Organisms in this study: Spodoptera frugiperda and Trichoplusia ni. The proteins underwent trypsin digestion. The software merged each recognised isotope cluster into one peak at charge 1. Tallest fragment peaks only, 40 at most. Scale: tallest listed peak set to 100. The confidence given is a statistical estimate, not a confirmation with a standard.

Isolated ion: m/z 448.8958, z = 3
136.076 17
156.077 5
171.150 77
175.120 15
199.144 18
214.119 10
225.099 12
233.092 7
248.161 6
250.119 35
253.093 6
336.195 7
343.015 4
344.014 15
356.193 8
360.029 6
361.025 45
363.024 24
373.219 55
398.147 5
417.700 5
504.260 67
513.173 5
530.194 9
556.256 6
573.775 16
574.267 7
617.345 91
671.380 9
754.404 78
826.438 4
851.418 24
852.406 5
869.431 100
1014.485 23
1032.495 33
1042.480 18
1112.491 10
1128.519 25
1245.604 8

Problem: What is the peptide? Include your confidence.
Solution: VVNYN[Deamidated]HLMPTR [99%]

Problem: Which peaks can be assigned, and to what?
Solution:
- 869.431: y7
- 617.345: y5
- 754.404: y6
- 171.150: a2
- 504.260: y4
- 373.219: y3
- 1032.495: y8
- 1128.519: y9-H2O
- 851.418: y7-H2O
- 1014.485: y8-H2O
- 199.144: b2
- 136.076: imm(Y)
- 573.775: y9++
- 175.120: y1
- 225.099: int N[Deamidated]H-CO
- 214.119: int VN
- 356.193: y3-NH3
- 1245.604: y10
- 253.093: int N[Deamidated]H
- 852.406: y7-NH3

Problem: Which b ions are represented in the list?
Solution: b2.

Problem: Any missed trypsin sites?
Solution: The peptide contains none.

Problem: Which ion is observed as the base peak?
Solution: The signal at m/z 869.431 corresponds to y7, namely the last 7 residues (NHLMPTR), charge 1+.

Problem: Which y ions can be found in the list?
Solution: y1, y3, y4, y5, y6, y7, y8, y9 and y10.